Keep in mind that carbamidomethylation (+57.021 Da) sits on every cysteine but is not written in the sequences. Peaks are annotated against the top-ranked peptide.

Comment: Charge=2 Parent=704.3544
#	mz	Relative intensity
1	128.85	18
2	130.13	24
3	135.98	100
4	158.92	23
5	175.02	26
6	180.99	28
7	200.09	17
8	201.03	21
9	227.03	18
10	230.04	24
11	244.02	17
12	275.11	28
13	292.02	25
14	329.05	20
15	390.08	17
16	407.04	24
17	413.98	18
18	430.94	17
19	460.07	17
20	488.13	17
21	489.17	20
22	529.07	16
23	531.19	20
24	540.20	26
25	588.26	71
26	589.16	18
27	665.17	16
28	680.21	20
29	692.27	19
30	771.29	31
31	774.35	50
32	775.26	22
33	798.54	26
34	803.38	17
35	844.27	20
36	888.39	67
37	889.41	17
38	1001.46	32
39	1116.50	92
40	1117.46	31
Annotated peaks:
175.02: y1
489.17: y4
588.26: y5
774.35: y6
888.39: y7
1001.46: y8
1116.50: y9
292.02: b2
407.04: b3
275.11: b2-NH3
390.08: b3-NH3
158.92: immonium W
589.16: y5 M+1
775.26: y6 M+1
889.41: y7 M+1
1117.46: y9 M+1
Possible identities: {"YQDLNWVTNVR": "99%"}
Mods: none
Formula: C63H94N18O19
Monoisotopic mass: 1406.6943 Da
Precursor mass error: -0.0 ppm
Matched intensity: 50%
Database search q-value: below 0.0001
Measured neutral mass: 1406.694 Da
Order taken from the database: Y1-Q2, T8-V10

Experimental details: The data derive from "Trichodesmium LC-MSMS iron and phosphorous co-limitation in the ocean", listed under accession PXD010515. The biological source of the sample is Trichodesmium erythraeum IMS101. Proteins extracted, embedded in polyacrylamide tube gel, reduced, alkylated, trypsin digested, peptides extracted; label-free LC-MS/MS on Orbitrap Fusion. Sample details: strain: IMS101. The digestion used trypsin. Analysis was carried out on Orbitrap Fusion. Low-resolution MS/MS; allow 0.5 m/z on fragment masses.